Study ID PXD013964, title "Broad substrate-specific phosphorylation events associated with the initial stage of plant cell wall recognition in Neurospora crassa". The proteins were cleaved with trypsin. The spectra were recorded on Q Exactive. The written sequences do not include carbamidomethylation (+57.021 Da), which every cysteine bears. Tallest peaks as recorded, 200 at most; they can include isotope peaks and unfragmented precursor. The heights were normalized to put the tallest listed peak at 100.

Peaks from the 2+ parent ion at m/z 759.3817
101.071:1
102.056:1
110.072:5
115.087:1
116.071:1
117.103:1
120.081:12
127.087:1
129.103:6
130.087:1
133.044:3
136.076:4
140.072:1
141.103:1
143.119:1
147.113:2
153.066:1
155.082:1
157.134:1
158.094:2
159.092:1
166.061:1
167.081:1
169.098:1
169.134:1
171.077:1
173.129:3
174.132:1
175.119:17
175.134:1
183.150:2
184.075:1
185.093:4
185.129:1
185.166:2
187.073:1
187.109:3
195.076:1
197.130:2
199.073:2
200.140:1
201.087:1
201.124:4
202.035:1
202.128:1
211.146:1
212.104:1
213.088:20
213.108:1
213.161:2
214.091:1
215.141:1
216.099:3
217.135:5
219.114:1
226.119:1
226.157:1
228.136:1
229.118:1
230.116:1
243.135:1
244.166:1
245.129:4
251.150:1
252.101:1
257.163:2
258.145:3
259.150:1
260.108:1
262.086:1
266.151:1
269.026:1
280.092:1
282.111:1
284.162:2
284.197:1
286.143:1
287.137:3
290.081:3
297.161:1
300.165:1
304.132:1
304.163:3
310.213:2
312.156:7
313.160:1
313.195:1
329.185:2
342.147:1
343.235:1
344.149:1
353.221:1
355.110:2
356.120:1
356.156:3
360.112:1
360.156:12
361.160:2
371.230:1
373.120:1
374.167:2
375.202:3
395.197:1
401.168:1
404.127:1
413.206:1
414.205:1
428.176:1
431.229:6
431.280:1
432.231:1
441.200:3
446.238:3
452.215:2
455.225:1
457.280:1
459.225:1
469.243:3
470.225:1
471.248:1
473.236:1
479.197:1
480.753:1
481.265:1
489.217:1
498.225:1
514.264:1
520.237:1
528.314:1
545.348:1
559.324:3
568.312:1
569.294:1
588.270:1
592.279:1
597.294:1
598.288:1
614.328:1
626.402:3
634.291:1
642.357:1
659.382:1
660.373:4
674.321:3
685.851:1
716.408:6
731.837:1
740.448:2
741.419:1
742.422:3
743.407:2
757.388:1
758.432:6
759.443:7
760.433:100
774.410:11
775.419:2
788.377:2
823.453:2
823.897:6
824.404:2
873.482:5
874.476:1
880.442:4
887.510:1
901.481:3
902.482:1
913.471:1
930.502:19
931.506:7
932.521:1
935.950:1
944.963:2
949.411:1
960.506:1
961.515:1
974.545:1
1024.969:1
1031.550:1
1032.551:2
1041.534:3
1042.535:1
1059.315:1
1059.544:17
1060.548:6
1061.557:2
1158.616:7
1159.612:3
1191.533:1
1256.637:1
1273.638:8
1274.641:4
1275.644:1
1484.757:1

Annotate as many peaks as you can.
175.12 → y1
304.16 → y2
375.20 → y3
446.24 → y4
559.32 → y5
660.37 → y6
774.41 → y7
873.48 → y8
930.50 → y9
1059.54 → y10
1158.62 → y11
1273.64 → y12
685.85 → y13++
245.13 → b2
360.16 → b3
459.23 → b4
588.27 → b5
158.09 → y1-NH3
287.14 → y2-NH3
642.36 → y6-H2O
757.39 → y7-NH3
913.47 → y9-NH3
1041.53 → y10-H2O
342.15 → b3-H2O
217.14 → a2
431.23 → a4
157.13 → int. LA-CO
185.09 → int. PD-CO
185.13 → int. LA
187.07 → int. EG
197.13 → int. TL-H2O
201.09 → int. AE
201.12 → int. VE-CO
213.09 → int. PD
215.14 → int. TL
216.10 → int. NT
229.12 → int. VE
286.14 → int. VEG
312.16 → int. PDV
329.19 → int. NTL
344.15 → int. DVE
401.17 → int. DVEG
441.20 → int. PDVE
597.29 → int. PDVEGV
102.06 → imm E
120.08 → imm F
202.13 → int. VE-CO iso1
214.09 → int. PD iso1
313.16 → int. PDV iso1
361.16 → b3 iso1
432.23 → a4 iso1
775.42 → y7 iso1
931.51 → y9 iso1
1042.54 → y10-H2O iso1
1060.55 → y10 iso1
1061.56 → y10 iso2
1159.61 → y11 iso1
1274.64 → y12 iso1
1275.64 → y12 iso2

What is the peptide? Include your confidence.
FPDVEGVNTLAAER
Reliability: 0.99

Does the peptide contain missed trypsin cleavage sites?
Missed cleavages: none.

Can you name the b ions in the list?
b2, b3, b4 and b5.